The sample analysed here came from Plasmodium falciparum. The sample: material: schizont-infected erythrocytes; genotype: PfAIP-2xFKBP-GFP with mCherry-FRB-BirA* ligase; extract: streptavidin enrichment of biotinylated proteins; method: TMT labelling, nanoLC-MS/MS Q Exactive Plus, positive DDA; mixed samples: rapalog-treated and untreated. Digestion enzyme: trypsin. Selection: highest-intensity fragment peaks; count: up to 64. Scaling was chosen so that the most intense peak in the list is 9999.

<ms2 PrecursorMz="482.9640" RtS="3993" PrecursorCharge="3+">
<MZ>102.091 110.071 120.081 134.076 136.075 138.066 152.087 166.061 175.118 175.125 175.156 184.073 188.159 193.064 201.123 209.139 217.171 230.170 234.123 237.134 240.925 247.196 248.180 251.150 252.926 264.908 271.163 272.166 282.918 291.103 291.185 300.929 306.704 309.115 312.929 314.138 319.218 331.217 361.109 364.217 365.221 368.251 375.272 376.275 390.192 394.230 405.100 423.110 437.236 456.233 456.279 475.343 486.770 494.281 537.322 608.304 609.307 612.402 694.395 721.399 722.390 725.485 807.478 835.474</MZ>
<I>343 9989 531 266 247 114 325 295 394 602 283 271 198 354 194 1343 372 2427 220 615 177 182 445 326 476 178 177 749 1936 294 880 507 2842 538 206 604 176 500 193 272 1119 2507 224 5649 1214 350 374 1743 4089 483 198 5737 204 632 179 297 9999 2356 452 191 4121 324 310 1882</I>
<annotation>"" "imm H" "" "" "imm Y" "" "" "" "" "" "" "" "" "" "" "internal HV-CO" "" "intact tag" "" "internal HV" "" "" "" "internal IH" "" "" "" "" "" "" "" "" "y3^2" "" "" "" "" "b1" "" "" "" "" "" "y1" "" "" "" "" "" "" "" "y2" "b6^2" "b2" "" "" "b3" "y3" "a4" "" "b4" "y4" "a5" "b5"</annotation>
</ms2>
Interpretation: (tmt)-TYDIIHVK(tmt)
Match confidence: almost certain, 99%
Modified residues: a TMT 6/10/11-plex tag on the N-terminus and a TMT 6/10/11-plex tag on K8; Explained intensity: 66%; Cleavages seen: 7 of 7; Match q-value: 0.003; Protein: 40S ribosomal protein S4 (PF3D7_1105400, Q8IIU8); Neutral mass: 1445.870 Da; Cleavage: one end was not made by the enzyme; Stretches of unproven order: none